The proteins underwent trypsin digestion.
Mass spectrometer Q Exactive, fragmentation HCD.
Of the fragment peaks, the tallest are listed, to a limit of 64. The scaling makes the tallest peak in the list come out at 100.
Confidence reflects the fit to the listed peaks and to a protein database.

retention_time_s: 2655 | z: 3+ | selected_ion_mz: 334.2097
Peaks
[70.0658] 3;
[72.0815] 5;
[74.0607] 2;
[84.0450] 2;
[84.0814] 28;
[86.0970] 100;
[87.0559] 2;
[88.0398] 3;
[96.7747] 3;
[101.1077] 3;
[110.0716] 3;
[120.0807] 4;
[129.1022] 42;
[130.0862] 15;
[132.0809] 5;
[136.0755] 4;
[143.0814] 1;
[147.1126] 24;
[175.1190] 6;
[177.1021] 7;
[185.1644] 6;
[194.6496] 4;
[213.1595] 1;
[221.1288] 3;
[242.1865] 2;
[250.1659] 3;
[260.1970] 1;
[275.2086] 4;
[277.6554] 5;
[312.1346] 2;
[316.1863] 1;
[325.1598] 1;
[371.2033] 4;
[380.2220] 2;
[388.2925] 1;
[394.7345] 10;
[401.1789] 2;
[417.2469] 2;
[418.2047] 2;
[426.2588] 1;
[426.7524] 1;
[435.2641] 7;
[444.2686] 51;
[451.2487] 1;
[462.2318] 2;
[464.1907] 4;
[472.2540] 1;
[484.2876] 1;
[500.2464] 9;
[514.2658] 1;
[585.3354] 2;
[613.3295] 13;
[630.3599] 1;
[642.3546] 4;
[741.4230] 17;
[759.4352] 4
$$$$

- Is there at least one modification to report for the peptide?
  None.

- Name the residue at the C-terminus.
  Lysine [K].

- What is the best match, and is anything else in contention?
  - IVRDELKK 99%

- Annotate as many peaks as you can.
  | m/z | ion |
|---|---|
| 86.0970 | imm L/I |
| 444.2686 | y7²⁺ |
| 129.1022 | y1-H2O |
| 84.0814 | imm K-NH3 |
| 147.1126 | y1 |
| 130.0862 | y1-NH3 |
| 613.3295 | b5 |
| 394.7345 | y6²⁺ |
| 500.2464 | int. VRDE |
| 435.2641 | y7-H2O²⁺ |
| 185.1644 | a2 |
| 72.0815 | imm V |
| 275.2086 | y2 |
| 194.6496 | y3²⁺ |
| 371.2033 | int. VRD |
| 250.1659 | y4-H2O²⁺ |
| 88.0398 | imm D |
| 101.1077 | imm K |
| 84.0450 | imm E-H2O |
| 74.0607 | y1²⁺ |
| 585.3354 | a5 |
| 242.1865 | int. LK |
| 401.1789 | int. RDE |
| 484.2876 | b4 |
| 213.1595 | b2 |
| 388.2925 | y3 |

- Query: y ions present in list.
  y1, y2, y3, y6 and y7.

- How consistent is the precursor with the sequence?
  The deviation from the calculated m/z of 334.2098 is -0.4 ppm.